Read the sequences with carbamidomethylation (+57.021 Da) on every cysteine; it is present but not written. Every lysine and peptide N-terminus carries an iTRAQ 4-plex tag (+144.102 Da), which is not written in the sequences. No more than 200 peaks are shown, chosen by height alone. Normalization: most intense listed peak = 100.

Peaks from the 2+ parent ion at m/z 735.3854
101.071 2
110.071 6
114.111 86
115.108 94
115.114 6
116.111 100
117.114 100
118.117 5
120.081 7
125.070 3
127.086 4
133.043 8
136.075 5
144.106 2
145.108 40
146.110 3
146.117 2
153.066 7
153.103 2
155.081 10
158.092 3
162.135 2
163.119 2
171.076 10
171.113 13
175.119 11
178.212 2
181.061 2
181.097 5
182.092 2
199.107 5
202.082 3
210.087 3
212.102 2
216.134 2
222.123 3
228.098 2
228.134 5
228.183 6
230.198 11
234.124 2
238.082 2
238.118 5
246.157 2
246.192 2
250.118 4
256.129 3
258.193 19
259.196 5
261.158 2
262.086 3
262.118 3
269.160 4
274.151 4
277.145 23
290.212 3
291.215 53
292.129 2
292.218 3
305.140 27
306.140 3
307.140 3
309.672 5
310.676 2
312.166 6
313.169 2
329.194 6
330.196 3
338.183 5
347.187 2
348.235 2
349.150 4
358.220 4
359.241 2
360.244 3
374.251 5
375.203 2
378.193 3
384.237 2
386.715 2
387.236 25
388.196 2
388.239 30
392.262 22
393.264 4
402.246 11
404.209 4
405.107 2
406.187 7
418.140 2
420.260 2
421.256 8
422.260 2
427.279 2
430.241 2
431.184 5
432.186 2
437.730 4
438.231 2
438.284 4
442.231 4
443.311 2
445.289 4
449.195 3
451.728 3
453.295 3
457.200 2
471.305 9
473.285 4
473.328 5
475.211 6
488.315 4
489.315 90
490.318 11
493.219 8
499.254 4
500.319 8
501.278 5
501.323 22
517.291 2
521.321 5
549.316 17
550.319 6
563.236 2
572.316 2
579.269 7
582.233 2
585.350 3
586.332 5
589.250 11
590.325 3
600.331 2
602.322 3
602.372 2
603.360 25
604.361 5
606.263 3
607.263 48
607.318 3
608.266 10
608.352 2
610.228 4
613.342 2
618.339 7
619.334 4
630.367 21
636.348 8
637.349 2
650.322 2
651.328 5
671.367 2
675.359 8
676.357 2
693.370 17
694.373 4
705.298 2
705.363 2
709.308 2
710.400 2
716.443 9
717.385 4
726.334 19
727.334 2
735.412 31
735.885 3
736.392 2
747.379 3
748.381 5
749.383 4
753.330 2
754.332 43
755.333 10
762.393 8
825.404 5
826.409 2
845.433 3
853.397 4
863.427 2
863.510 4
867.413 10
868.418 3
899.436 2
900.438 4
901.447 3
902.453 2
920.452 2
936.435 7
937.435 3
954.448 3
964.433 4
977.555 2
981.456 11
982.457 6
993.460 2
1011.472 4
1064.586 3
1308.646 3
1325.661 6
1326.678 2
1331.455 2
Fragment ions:
- 291.215: y_1 +K
- 392.262: y_2 +T
- 489.315: y_3 +P
- 603.360: y_4 +N
- 716.443: y_5 +L
- 863.510: y_6 +F
- 977.555: y_7 +N
- 1064.586: y_8 +S
- 305.140: b_1 +C
- 406.187: b_2 +T
- 493.219: b_3 +S
- 607.263: b_4 +N
- 754.332: b_5 +F
- 867.413: b_6 +L
- 981.456: b_7 +N
- 374.251: y_2-18
- 471.305: y_3-18
- 585.350: y_4-18
- 586.332: y_4-17
- 475.211: b_3-18
- 589.250: b_4-18
- 964.433: b_7-17
- 277.145: a_1
- 378.193: a_2
- 579.269: a_4
- 726.334: a_5
- 171.113: int. PT-28
- 181.097: int. PT-18
- 199.107: int. PT
- 202.082: int. SN
- 212.102: int. NP
- 228.134: int. LN
- 234.124: int. NF-28
- 261.158: int. FL
- 262.118: int. NF
- 349.150: int. SNF
- 375.203: int. NFL
- 120.081: F immonium
- 133.043: C(cam) immonium
- 145.108: cleaved tag
- 114.111: reporter ion
- 115.108: reporter ion
- 115.114: reporter ion
- 116.111: reporter ion
- 117.114: reporter ion
- 118.117: reporter ion+i
- 146.110: cleaved tag+i
- 292.218: y_1+i
- 306.140: b_1+i
- 393.264: y_2+i
- 490.318: y_3+i
- 604.361: y_4+i
- 608.266: b_4+i
- 727.334: a_5+i
- 755.333: b_5+i
- 868.418: b_6+i
- 982.457: b_7+i
Match: CTSNFLNPTK
Confidence in the match: 0.99
Alternative assignments: n/a
Elemental formula: C58[13C]6H104N16[15N]2O19S
Calculated monoisotopic mass: 1468.7588 Da
Precursor mass error: -1.7 ppm
Residues whose order the peaks leave open: none

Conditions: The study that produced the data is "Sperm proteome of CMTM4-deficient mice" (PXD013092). The biological material was derived from Mus musculus. Conditions of this sample: material: sperm; itraq mix: Cmtm4 knockout and wild type. For digestion, trypsin was used. Recorded on Q Exactive.